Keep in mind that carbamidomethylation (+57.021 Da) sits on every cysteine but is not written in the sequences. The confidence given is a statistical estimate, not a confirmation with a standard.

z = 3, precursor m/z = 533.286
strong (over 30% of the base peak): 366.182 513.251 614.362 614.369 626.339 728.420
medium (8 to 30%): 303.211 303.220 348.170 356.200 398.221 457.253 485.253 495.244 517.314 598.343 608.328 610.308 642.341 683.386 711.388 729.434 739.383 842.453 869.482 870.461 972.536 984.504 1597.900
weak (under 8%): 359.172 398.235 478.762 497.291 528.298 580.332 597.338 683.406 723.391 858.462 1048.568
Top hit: EVHFLPFNPVDKR, confident, 99%
Modifications: none | Elemental formula: C75H112N20O19 | Monoisotopic mass: 1596.8413 Da | Share of listed intensity explained: 65% | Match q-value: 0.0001
Peak identities:
  303.220 y2
  348.170 b3-H2O
  356.200 y6-NH3++
  359.172 internal PFN
  366.182 b3
  398.221 internal HFL
  457.253 y11+++
  485.253 a4
  495.244 b4-H2O
  497.291 internal VHFL
  513.251 b4
  517.314 y4
  597.338 y5-NH3
  598.343 a5
  608.328 b5-H2O
  614.362 y5
  626.339 b5
  711.388 y6-NH3
  723.391 b6
  728.420 y6
  858.462 y7-NH3
  870.461 b7
  972.536 y8
  984.504 b8

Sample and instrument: Origin (species): Arabidopsis thaliana. The sample: material: seedlings; time: 10 days; extract: anti-GFP immunoprecipitation. Proteolysis was carried out with trypsin. Instrument and fragmentation method: timsTOF Pro, CID.